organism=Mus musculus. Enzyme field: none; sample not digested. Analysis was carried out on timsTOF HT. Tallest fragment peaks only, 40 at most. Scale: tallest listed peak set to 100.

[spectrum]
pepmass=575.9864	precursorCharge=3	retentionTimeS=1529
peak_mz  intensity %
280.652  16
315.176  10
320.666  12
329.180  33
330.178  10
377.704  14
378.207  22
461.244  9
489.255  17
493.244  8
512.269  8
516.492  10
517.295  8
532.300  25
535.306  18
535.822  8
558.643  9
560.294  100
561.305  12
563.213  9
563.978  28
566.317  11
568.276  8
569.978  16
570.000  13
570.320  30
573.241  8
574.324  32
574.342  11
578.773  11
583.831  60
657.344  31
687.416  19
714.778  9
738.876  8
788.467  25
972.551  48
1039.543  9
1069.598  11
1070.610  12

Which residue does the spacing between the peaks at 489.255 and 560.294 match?
A residue mass of 71.037, that of alanine (A), matches the observed gap of 71.039.

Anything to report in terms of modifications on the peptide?
No reportable modification.

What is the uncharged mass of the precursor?
By the relation M = (m/z − 1.00728) × 3, M is 1724.937 Da.

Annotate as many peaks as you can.
280.652 b(5) 2+, 320.666 b(6)-NH3 2+, 329.180 b(6) 2+, 377.704 b(7) 2+, 461.244 y(4), 489.255 b(4), 532.300 a(5), 535.306 y(10) 2+, 560.294 b(5), 569.978 precursor-H2O 3+, 570.320 precursor-NH3 3+, 574.324 y(5), 583.831 y(11) 2+, 657.344 b(6), 687.416 y(6), 788.467 y(7), 972.551 y(9), 1039.543 b(10), 1069.598 y(10), 1070.610 y(10) isotope

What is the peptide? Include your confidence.
GRFQAPPPSTLLRQGT
How sure: 99%
Other contenders: none close

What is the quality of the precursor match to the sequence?
Calculated m/z: 575.9847; error: +3.0 ppm.